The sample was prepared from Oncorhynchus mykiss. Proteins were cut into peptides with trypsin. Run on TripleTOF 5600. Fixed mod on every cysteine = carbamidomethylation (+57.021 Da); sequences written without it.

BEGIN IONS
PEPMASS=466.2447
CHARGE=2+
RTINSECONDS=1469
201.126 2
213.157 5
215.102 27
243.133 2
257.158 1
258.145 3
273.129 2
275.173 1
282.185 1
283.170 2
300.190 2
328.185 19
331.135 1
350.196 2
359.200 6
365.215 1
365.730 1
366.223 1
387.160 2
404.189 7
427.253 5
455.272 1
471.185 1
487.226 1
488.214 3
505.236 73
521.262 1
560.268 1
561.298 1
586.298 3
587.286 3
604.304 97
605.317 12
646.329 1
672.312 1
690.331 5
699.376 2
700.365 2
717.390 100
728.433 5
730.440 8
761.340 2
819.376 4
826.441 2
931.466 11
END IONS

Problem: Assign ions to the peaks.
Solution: 404.189 (y3); 505.236 (y4); 604.304 (y5); 717.390 (y6); 359.200 (y6^2); 215.102 (b2); 328.185 (b3); 427.253 (b4); 387.160 (y3-NH3); 487.226 (y4-H2O); 488.214 (y4-NH3); 586.298 (y5-H2O); 587.286 (y5-NH3); 699.376 (y6-H2O); 700.365 (y6-NH3); 350.196 (y6-H2O^2); 300.190 (a3)

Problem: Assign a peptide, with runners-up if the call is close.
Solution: {"DVIVTNDR": "99%"}

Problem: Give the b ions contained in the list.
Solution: b2, b3 and b4.